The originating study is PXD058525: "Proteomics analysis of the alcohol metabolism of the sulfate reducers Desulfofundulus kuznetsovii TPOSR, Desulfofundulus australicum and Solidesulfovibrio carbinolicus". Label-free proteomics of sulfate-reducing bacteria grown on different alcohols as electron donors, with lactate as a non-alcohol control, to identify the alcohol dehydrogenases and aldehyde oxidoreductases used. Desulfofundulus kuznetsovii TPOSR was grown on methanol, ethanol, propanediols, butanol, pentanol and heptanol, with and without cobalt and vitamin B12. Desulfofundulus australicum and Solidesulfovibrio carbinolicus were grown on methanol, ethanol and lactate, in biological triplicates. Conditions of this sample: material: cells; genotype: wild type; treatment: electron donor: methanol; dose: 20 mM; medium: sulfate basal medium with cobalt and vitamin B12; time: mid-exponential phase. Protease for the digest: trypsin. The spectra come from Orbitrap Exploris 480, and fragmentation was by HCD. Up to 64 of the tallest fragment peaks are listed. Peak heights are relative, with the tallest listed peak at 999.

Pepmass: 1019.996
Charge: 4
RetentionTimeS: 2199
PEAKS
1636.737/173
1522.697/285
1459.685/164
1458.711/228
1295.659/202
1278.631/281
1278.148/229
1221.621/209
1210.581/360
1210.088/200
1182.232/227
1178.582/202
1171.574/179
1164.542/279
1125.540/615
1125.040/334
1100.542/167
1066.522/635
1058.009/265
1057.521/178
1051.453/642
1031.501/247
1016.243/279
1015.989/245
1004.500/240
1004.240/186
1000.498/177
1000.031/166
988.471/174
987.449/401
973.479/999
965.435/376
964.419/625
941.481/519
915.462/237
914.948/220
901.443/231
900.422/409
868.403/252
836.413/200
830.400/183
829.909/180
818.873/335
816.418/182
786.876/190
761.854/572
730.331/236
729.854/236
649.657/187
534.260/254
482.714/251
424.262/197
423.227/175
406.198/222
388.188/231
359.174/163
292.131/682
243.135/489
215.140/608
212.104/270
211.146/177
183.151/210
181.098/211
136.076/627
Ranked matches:
#1 EIYQPWHTFKDNVGISTDPIVNPNFISPHNFM(ox)M(ox)R (confidence 90%)
Calculated mass: 4075.9349 Da | From protein: Adenylyl-sulfate reductase subunit alpha (aprA, A0A4P6HRV0) | Protein positions: 510-543
Annotated peaks: immonium Y at 136.08 | internal-PI-CO at 183.15 | internal-PI at 211.15 | internal-NP at 212.10 | a2 at 215.14 | b2 at 243.14 | internal-YQ at 292.13 | internal-PNF at 359.17 | b3-H2O at 388.19 | b3 at 406.20 | y7^2+ at 482.71 | b4 at 534.26 | y12-CH4SO^2+ at 729.85 | y12^2+ at 761.85 | y13-CH4SO^2+ at 786.88 | y13^2+ at 818.87 | b13^2+ at 829.91 | y14-CH4SO^2+ at 836.41 | y14^2+ at 868.40 | y7-CH4SO at 900.42 | b15^2+ at 914.95 | y16-CH4SO^2+ at 941.48 | y7 at 964.42 | y16^2+ at 973.48 | y8-CH4SO at 987.45 | b17-NH3^2+ at 1000.50 | y8 at 1051.45 | b18-H2O^2+ at 1057.52 | b18-NH3^2+ at 1058.01 | b18^2+ at 1066.52 | y9-CH4SO at 1100.54 | y19^2+ at 1125.04 | y19^2+ M+1 at 1125.54 | y9 at 1164.54 | b20^2+ at 1171.57 | y21^2+ at 1210.09 | y21^2+ M+1 at 1210.58 | b22^2+ at 1278.15 | y12-CH4SO at 1458.71 | y12 at 1522.70 | y13 at 1636.74